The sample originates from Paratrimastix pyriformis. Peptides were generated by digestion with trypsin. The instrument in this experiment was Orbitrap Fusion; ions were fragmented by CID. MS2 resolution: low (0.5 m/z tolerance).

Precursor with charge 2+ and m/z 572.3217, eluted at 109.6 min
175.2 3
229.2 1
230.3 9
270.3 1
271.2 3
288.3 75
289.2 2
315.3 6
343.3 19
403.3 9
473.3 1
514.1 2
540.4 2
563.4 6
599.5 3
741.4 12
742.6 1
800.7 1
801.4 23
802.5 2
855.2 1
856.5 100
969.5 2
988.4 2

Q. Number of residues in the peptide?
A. Number of residues: 7.

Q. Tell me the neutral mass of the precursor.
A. 1142.629 Da, from (m/z − 1.00728) × 2.

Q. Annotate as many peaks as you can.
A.
175.2 y(1)
288.3 y(2)
403.3 y(3)
801.4 y(6)
343.3 b(1)
741.4 b(4)
856.5 b(5)
969.5 b(6)
270.3 y(2)-H2O
271.2 y(2)-NH3
315.3 a(1)
563.4 precursor-H2O(2+)
742.6 b(4) iso1
802.5 y(6) iso1

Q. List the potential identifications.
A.
- [+229.1629]-IPWDDLR - almost certain